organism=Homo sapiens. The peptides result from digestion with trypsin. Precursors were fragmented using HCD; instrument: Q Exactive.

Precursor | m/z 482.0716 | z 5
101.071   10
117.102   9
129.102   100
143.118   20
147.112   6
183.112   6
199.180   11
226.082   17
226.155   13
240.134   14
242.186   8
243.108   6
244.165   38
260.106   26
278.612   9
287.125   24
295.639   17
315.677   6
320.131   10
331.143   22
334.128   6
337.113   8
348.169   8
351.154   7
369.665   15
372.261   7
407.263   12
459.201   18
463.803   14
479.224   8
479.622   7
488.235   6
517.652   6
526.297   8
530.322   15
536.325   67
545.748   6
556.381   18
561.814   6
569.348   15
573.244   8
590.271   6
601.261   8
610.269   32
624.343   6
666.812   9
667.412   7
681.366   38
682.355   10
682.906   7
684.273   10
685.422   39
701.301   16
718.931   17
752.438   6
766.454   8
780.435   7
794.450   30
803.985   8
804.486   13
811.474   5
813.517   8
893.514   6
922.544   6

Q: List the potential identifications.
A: VC(+57.02)AQNQVGIGRPAELKEAIKPK
Reliability: very high

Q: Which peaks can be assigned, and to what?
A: 101.071: Q immonium | 129.102: y1-H2O | 147.112: y1 | 226.155: y2-H2O | 244.165: y2 | 260.106: b2 | 331.143: b3 | 372.261: y3 | 407.263: y7(2+) | 459.201: b4 | 463.803: y8(2+) | 479.622: y13(3+) | 536.325: y15(3+) | 556.381: y5 | 569.348: y16(3+) | 573.244: b5 | 667.412: y6-H2O | 684.273: b6-NH3 | 685.422: y6 | 701.301: b6 | 718.931: y13(2+) | 803.985: y15(2+) | 804.486: y15(2+) M+1 | 813.517: y7

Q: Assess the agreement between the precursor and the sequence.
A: m/z (calc) = 482.0715; error = +0.1 ppm.

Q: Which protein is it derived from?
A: Titin (TTN, Q8WZ42), residues 19504 to 19525.

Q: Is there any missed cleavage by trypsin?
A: Uncut after K16; total 1.